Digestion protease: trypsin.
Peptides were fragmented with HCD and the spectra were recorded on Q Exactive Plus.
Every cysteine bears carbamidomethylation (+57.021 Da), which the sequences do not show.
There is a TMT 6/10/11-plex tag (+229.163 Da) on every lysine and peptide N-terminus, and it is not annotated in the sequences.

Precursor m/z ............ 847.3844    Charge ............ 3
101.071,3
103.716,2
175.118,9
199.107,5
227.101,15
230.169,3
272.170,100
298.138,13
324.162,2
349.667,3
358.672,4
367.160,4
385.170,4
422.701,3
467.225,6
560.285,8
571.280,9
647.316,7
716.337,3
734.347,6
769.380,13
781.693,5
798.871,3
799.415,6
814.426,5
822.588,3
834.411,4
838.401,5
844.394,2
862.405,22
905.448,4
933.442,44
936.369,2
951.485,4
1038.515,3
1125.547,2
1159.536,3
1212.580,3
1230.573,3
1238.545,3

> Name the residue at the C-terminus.
R (arginine).

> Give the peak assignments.
175.118: y1 +R, 272.170: y2 +P, 571.280: y5 +PSD, 769.380: y7 +PT, 936.369: y8 +S[Phospho], 560.285: b3 +NTD, 647.316: b4 +S, 734.347: b5 +S, 862.405: b6 +Q, 933.442: b7 +A, 1159.536: b9 +PE, 1230.573: b10 +A, 838.401: y8-H3PO4, 951.485: y9-H3PO4, 1038.515: y10-H3PO4, 1125.547: y11-H3PO4, 716.337: b5-H2O, 844.394: b6-H2O, 834.411: a6, 905.448: a7, 199.107: int(PT), 227.101: int(PE), 298.138: int(APE), 385.170: int(PEAS), 101.071: imm Q, 230.169: intact tag

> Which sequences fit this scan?
NTDSSQAPEASSSLS[Phospho]PTPSDPR
Confidence in the match: 0.98

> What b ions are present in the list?
b3, b4, b5, b6, b7, b9 and b10.

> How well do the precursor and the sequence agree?
Against the calculated m/z of 847.3832, the error is +1.4 ppm.

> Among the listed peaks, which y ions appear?
y1, y2, y5, y7 and y8.